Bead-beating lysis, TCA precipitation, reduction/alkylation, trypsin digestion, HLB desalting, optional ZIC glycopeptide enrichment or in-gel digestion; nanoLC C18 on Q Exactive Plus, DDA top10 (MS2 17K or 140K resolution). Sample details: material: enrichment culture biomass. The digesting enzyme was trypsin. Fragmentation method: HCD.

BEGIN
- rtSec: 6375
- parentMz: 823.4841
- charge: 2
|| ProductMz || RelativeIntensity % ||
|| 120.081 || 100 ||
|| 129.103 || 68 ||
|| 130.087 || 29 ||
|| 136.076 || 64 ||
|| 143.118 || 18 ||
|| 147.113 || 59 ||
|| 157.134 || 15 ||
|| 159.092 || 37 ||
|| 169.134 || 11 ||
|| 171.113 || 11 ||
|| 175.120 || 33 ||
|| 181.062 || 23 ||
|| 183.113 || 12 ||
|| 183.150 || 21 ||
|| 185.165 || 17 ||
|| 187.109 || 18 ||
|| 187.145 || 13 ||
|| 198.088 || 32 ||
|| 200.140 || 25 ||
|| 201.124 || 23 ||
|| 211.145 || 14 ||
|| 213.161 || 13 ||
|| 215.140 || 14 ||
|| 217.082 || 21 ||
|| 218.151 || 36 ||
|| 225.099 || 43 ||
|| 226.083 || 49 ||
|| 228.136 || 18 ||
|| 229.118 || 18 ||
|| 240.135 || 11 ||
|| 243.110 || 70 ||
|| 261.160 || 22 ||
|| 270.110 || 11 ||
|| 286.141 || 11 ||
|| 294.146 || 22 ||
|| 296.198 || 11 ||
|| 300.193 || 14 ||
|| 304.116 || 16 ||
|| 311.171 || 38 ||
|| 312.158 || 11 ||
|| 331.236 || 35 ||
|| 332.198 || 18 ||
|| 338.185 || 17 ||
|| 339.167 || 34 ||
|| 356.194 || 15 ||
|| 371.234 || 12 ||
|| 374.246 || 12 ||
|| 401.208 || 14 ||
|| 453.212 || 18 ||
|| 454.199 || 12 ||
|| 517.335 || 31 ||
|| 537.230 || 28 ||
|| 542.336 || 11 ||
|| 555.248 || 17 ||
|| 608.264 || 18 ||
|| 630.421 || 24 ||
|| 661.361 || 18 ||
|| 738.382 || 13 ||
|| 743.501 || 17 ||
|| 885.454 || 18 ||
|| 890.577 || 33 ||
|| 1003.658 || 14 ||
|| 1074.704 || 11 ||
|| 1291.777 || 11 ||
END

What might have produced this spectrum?
QNIDTALFILSVLAK, 0.99

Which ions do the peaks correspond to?
F immonium (120.081) | b2 (243.110) | y1-H2O (129.103) | y1 (147.113) | b2-NH3 (226.083) | b2-H2O (225.099) | y2 (218.151) | y3 (331.236) | b3-NH3 (339.167) | y8 (890.577) | y5 (517.335) | y1-NH3 (130.087) | y2-H2O (200.140) | y6 (630.421) | y2-NH3 (201.124) | internal-LF (261.160) | internal-DT (217.082) | b8-H2O (885.454) | internal-ALF (332.198) | internal-SV (187.109) | internal-ID (229.118) | internal-NI (228.136) | b4-H2O (453.212) | internal-VL-CO (185.165) | b3-H2O (338.185) | y7 (743.501) | b5-NH3 (555.248) | b3 (356.194) | internal-LSV (300.193) | y9 (1003.658) | b7-H2O (738.382) | internal-VL (213.161) | internal-LFI (374.246) | b4-NH3 (454.199) | y10 (1074.704)

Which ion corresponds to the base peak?
The signal at m/z 120.081 is annotated F immonium: the immonium ion of phenylalanine.

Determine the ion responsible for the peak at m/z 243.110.
Identity of m/z 243.110: b2 - the first 2 residues (QN), charge 1+.

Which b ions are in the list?
b2 and b3.